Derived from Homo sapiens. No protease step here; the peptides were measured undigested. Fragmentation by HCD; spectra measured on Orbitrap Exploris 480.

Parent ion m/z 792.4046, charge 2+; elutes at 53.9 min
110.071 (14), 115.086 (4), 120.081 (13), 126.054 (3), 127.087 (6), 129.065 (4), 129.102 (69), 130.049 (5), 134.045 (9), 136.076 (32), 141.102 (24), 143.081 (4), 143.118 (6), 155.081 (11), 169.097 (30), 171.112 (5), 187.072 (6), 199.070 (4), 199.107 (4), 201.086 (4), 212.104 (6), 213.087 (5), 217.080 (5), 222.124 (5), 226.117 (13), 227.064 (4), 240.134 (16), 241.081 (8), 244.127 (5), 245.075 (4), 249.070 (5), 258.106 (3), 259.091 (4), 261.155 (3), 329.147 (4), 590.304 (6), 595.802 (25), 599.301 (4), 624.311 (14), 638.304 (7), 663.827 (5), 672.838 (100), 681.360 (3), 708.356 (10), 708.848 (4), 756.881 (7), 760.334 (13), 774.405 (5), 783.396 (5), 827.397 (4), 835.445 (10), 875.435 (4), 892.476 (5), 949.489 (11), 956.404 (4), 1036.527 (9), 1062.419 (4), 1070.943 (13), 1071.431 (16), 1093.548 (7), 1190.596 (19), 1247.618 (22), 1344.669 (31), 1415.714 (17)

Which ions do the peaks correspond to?
imm(F) (120.081), internal PG-28 (127.087), imm(Y) (136.076), a2 (141.102), internal PG (155.081), b2 (169.097), internal GPG (212.104), b3-18 (222.124), internal APG (226.117), b3 (240.134), y2 (329.147), y12(2+) (595.802), y13(2+) (624.311), y14-18(2+) (663.827), y14(2+) (672.838), y15(2+) (708.356), y16(2+) (756.881), p-18(2+) (783.396), y7 (835.445), y8-17 (875.435), y8 (892.476), y9 (949.489), y10 (1036.527), y11 (1093.548), y12 (1190.596), y13 (1247.618), y14 (1344.669), y15 (1415.714)

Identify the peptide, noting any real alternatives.
APAPGPGSGGPGPRVYF
Estimated confidence: 99%

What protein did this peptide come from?
Protein phosphatase 1 regulatory subunit 14B (PPP1R14B, Q96C90), residues 14 to 30.

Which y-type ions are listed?
y2, y7, y8, y9, y10, y11, y12, y13, y14, y15 and y16.

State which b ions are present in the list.
b2 and b3.